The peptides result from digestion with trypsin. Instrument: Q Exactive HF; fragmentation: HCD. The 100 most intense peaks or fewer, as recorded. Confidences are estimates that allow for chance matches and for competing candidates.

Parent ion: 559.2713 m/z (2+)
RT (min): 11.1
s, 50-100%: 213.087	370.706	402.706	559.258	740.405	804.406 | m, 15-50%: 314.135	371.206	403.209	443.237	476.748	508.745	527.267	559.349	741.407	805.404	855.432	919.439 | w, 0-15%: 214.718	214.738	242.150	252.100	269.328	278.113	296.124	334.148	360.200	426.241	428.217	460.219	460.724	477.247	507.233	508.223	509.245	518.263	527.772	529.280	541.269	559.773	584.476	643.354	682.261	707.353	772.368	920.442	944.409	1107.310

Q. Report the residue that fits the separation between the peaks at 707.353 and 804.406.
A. The residue matching the gap of 97.053 is proline (P), residue mass 97.053.

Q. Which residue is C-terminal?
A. That is arginine (R).

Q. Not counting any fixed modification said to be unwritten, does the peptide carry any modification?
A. Yes, this peptide carries lactylation on K5 and oxidation on M6.

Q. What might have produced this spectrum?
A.
- TPDPK[Lactyl]M[Oxidation]NAR (high, 90%)

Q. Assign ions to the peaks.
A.
* 213.087 = int PD
* 296.124 = b_3-H2O
* 314.135 = b_3
* 360.200 = y_3
* 370.706 = y_6-CH4SO 2+
* 371.206 = y_6-CH4SO 2+ M+1
* 402.706 = y_6 2+
* 403.209 = y_6 2+ M+1
* 443.237 = y_4-CH4SO
* 460.219 = y_7 2+
* 460.724 = y_7 2+ M+1
* 476.748 = y_8-CH4SO 2+
* 477.247 = y_8-CH4SO 2+ M+1
* 507.233 = y_4
* 508.745 = y_8 2+
* 509.245 = y_8 2+ M+1
* 527.267 = p-CH4SO 2+
* 527.772 = p-CH4SO 2+ M+1
* 559.258 = int PK[Lactyl]M[Oxidation]N
* 643.354 = y_5-CH4SO
* 707.353 = y_5
* 740.405 = y_6-CH4SO
* 741.407 = y_6-CH4SO M+1
* 804.406 = y_6
* 805.404 = y_6 M+1
* 855.432 = y_7-CH4SO
* 919.439 = y_7
* 920.442 = y_7 M+1

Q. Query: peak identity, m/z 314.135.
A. m/z 314.135: b_3, the first 3 residues (TPD), charge 1+.